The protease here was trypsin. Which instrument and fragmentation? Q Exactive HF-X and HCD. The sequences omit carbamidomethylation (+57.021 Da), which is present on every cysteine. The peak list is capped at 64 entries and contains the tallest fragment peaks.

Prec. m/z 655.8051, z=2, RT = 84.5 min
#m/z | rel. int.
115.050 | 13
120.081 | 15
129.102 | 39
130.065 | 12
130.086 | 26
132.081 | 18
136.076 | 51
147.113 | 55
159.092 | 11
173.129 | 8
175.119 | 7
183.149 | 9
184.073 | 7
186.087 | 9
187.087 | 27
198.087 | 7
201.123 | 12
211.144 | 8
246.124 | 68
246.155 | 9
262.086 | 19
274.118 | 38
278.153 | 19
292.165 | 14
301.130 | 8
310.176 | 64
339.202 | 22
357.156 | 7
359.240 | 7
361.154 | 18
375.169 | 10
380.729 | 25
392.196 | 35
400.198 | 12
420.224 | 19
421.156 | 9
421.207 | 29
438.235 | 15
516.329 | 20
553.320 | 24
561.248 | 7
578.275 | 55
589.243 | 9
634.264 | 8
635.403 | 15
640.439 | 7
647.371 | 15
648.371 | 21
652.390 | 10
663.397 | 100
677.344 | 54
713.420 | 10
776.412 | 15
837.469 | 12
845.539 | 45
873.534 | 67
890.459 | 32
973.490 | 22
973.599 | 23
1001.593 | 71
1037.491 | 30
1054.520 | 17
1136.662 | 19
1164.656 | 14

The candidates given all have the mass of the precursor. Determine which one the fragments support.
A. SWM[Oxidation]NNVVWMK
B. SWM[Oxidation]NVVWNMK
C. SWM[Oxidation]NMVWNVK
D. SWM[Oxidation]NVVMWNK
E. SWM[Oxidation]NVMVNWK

The peptide is SWM[Oxidation]NVVWNMK (B). The b and y ions that match come to 7 for A, 11 for B, 6 for C, 9 for D and 8 for E.

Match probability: 99%
Annotation: 147.113: y(1); 278.153: y(2); 392.196: y(3); 578.275: y(4); 677.344: y(5); 776.412: y(6); 890.459: y(7); 1037.491: y(8); 274.118: b(2); 421.156: b(3); 634.264: b(5); 129.102: y(1)-H2O; 130.086: y(1)-NH3; 375.169: y(3)-NH3; 561.248: y(4)-NH3; 973.490: y(8)-CH4SO; 357.156: b(3)-CH4SO; 246.124: a(2); 361.154: internal M[Oxidation]NV; 400.198: internal VWN; 159.092: imm. W
Probable second peptide in the scan: GGAGSGGGSCYGCGQVGHLAR, charge 3, m/z 655.62; its peaks: 115.050: b(2); 175.119: y(1); 186.087: b(3); 246.155: y(2); 359.240: y(3); 553.320: y(5); 652.390: y(6); 837.469: y(8); 1054.520: y(10)